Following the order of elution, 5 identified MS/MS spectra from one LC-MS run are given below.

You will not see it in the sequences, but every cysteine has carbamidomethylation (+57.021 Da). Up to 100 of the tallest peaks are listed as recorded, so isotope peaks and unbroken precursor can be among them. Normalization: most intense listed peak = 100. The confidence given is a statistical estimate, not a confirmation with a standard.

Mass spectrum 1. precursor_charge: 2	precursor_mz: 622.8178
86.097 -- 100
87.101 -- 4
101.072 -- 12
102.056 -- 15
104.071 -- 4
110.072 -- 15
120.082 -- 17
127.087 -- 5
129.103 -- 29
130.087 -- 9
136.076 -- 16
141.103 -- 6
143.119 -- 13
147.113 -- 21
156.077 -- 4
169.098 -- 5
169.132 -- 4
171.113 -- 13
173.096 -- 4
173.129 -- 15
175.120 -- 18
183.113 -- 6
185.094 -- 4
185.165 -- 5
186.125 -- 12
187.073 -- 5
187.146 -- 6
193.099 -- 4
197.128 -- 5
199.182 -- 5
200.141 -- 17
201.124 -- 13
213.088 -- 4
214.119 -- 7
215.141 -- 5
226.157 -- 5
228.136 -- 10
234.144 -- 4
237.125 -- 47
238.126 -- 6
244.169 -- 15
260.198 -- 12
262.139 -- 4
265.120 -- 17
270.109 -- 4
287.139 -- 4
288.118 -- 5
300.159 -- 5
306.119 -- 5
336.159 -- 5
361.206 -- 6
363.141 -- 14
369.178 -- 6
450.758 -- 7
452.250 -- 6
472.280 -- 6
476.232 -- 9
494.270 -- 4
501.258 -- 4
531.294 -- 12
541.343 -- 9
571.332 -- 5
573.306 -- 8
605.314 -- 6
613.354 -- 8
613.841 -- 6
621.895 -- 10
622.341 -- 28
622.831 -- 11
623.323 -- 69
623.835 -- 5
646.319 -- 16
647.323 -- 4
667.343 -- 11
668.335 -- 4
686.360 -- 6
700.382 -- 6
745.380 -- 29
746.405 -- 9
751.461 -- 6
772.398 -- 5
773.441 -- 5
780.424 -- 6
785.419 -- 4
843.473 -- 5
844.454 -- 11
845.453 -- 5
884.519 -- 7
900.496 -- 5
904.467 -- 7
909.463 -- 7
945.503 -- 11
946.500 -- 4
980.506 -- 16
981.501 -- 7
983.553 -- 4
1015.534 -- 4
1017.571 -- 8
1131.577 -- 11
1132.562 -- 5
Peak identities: [(86.097, "L/I immonium"), (87.101, "L/I immonium 13C"), (101.072, "Q immonium"), (102.056, "E immonium"), (120.082, "F immonium"), (129.103, "y1-H2O"), (130.087, "y1-NH3"), (136.076, "Y immonium"), (147.113, "y1"), (234.144, "y2"), (237.125, "a2"), (238.126, "a2 13C"), (265.120, "b2"), (336.159, "b3"), (452.250, "y4"), (667.343, "y6"), (780.424, "y7"), (909.463, "y8"), (980.506, "y9")]
Leading candidate: TYAEISQAFSK 99%
Formula: C56H85N13O19 | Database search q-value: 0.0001 | Order not shown by the fragments: T1-Y2, S6-Q7, A8-F9

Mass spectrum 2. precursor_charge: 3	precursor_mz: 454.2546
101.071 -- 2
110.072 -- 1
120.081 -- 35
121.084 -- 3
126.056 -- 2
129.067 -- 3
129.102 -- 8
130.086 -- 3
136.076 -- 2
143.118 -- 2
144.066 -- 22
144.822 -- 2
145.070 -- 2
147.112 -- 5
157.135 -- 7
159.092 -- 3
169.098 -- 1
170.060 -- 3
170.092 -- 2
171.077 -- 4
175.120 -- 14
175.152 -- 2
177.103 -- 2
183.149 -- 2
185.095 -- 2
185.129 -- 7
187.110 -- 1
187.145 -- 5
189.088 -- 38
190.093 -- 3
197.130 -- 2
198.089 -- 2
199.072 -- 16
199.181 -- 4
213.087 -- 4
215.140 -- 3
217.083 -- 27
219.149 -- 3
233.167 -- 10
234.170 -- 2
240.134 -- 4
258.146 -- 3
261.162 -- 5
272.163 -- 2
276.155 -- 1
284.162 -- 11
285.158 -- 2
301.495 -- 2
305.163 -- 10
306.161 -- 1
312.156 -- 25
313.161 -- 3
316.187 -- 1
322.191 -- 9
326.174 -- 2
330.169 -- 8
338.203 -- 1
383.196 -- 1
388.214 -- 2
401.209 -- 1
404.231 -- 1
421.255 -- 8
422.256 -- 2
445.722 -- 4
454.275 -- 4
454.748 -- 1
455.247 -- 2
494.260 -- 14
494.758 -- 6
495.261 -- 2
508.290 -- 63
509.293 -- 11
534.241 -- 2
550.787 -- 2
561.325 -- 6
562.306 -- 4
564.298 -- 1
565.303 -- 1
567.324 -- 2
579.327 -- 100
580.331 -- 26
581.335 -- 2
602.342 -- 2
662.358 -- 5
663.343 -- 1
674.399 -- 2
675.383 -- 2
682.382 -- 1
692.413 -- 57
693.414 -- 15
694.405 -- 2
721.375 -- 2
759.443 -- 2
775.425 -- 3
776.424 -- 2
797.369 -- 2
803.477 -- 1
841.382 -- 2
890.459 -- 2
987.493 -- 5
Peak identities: [(120.081, "F immonium"), (121.084, "F immonium 13C"), (129.102, "y1-H2O"), (130.086, "y1-NH3"), (147.112, "y1"), (233.167, "a2"), (234.170, "a2 13C"), (258.146, "y2-H2O"), (261.162, "b2"), (276.155, "y2"), (388.214, "y6++"), (445.722, "y7++"), (494.260, "y8++"), (494.758, "y8++ 13C"), (495.261, "y8++ 13C2"), (534.241, "y4"), (550.787, "y9++"), (775.425, "y6"), (776.424, "y6 13C"), (890.459, "y7"), (987.493, "y8")]
Leading candidate: FLIPDIKEEEK 90%
Formula: C63H101N13O20 | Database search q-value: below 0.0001 | Order not shown by the fragments: F1-L2, I6-K7
Probable second peptide in the scan: DTLASVFR (2+), giving y1 175.120, b2 217.083, b3 330.169, y3 421.255, y4 508.290, y5 579.327, y6 692.413

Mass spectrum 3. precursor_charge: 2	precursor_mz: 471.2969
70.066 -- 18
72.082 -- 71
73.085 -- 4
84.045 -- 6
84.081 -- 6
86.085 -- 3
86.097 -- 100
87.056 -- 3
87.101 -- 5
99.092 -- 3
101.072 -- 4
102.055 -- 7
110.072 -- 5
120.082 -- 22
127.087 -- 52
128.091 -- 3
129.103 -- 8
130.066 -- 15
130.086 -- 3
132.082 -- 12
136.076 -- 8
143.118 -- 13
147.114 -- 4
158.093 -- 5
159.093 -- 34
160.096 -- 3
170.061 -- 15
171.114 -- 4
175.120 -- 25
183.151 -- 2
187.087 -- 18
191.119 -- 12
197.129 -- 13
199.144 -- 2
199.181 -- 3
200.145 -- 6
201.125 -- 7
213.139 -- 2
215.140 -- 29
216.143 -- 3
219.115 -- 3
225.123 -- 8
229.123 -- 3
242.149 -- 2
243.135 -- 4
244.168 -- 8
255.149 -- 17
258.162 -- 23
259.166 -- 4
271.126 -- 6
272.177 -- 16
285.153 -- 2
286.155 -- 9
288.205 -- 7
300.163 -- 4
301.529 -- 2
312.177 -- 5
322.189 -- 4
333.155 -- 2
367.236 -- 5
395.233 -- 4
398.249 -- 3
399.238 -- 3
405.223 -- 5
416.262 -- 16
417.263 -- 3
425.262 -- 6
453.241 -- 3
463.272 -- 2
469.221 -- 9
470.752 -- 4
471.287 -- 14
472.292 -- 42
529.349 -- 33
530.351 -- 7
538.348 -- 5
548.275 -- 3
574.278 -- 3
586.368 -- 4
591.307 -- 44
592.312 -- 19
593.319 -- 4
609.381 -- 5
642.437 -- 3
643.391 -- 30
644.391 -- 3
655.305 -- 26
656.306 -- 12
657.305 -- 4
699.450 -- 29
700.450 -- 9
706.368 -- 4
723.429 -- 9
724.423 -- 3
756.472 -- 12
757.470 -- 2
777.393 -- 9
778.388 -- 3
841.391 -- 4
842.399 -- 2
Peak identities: [(84.045, "E-H2O immonium"), (86.097, "L/I immonium"), (87.101, "L/I immonium 13C"), (101.072, "Q immonium"), (102.055, "a1"), (158.093, "y1-NH3"), (175.120, "y1"), (215.140, "a2"), (216.143, "a2 13C"), (225.123, "b2-H2O"), (243.135, "b2"), (288.205, "y2"), (300.163, "b3"), (395.233, "b4-H2O"), (399.238, "y3-NH3"), (416.262, "y3"), (417.263, "y3 13C"), (529.349, "y4"), (530.351, "y4 13C"), (642.437, "y5"), (699.450, "y6"), (700.450, "y6 13C")]
Leading candidate: ELGLLQLR 99%
Formula: C42H76N12O12 | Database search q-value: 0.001 | Order not shown by the fragments: E1-L2

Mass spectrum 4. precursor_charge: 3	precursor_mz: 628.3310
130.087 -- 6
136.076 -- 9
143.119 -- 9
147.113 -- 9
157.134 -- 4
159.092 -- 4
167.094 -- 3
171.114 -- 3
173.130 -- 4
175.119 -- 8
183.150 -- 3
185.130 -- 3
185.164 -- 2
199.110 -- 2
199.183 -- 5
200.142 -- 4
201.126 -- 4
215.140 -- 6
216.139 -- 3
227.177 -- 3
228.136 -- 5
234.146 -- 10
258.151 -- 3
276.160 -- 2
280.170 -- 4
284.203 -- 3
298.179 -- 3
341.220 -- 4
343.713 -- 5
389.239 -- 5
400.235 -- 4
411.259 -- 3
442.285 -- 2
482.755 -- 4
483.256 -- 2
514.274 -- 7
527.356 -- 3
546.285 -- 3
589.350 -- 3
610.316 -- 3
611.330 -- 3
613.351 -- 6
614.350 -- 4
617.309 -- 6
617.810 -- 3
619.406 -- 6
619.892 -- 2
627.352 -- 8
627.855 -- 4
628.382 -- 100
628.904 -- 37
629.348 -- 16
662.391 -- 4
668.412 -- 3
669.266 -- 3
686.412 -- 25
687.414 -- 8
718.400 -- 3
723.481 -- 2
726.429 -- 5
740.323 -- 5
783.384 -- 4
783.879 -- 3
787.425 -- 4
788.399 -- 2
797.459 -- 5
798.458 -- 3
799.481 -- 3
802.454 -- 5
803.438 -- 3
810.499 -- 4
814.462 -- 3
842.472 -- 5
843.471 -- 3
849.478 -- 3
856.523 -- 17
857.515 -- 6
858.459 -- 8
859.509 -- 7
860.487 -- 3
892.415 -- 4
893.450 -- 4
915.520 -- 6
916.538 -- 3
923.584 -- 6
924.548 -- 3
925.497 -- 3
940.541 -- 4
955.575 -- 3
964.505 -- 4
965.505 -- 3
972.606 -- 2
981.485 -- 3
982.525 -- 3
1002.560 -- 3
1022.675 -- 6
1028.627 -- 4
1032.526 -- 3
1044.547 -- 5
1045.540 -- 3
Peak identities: [(130.087, "y1-NH3"), (136.076, "Y immonium"), (147.113, "y1"), (276.160, "y2"), (343.713, "y6++"), (389.239, "y3"), (411.259, "int. LPTV"), (589.350, "y5"), (669.266, "b6"), (686.412, "y6"), (687.414, "y6 13C"), (799.481, "y7"), (856.523, "y8"), (955.575, "y9")]
Leading candidate: GGPM(+15.99)FYASTVGLPTVLEK 99%
Formula: C86H135N19O26S | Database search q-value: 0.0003 | Order not shown by the fragments: G1-Y6, A7-T9, T14-V15

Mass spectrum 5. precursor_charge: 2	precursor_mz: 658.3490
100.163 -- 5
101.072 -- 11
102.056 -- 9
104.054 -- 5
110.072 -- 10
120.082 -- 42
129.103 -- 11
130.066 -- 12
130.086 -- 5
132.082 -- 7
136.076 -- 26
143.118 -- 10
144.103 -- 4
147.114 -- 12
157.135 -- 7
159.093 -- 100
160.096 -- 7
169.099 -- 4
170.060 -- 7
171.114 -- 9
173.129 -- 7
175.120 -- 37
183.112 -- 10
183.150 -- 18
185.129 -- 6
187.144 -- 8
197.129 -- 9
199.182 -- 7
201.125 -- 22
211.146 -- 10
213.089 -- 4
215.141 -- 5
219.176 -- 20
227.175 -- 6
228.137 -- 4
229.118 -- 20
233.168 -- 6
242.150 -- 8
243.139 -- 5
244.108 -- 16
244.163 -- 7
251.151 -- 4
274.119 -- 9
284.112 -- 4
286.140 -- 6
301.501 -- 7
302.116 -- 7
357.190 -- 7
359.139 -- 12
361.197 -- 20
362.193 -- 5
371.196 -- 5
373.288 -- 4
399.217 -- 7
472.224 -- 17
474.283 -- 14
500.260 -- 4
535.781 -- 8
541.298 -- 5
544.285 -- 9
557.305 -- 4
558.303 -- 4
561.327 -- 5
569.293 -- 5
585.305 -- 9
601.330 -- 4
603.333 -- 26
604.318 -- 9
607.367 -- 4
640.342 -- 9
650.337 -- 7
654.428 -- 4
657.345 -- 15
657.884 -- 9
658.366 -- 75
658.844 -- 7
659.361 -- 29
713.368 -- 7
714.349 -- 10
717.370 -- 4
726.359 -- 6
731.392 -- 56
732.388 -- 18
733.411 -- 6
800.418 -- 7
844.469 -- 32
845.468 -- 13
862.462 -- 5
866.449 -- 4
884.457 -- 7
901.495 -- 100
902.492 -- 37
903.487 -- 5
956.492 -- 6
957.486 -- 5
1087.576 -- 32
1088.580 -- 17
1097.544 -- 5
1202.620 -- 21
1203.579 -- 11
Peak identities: [(101.072, "Q immonium"), (102.056, "E immonium"), (143.118, "int. GL-CO"), (159.093, "W immonium"), (160.096, "W immonium 13C"), (171.114, "int. GL"), (175.120, "y1"), (201.125, "a2"), (229.118, "b2"), (242.150, "int. LQ"), (244.108, "int. WG"), (274.119, "int. DW-CO"), (302.116, "int. DW"), (357.190, "y5-H2O++"), (359.139, "int. DWG"), (361.197, "y2"), (371.196, "int. LQE"), (472.224, "b4"), (474.283, "y3"), (535.781, "y8-NH3++"), (544.285, "y8++"), (585.305, "b5"), (603.333, "y4"), (713.368, "b6"), (714.349, "y5-NH3"), (731.392, "y5"), (844.469, "y6"), (845.468, "y6 13C"), (884.457, "y7-NH3"), (901.495, "y7"), (902.492, "y7 13C"), (1087.576, "y8"), (1088.580, "y8 13C"), (1202.620, "y9")]
Leading candidate: LDWGLQELWR 99%
Formula: C62H90N16O16 | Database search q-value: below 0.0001 | Order not shown by the fragments: none

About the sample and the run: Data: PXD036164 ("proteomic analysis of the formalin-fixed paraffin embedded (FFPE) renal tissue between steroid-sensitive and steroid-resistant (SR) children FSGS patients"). The sample was sourced from Homo sapiens. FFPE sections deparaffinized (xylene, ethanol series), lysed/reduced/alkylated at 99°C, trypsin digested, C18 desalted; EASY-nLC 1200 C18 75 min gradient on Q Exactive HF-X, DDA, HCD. Sample details: material: kidney biopsy, formalin-fixed paraffin-embedded; clinical group: focal segmental glomerulosclerosis (children). The protease used was trypsin. Note that fragmentation was by HCD.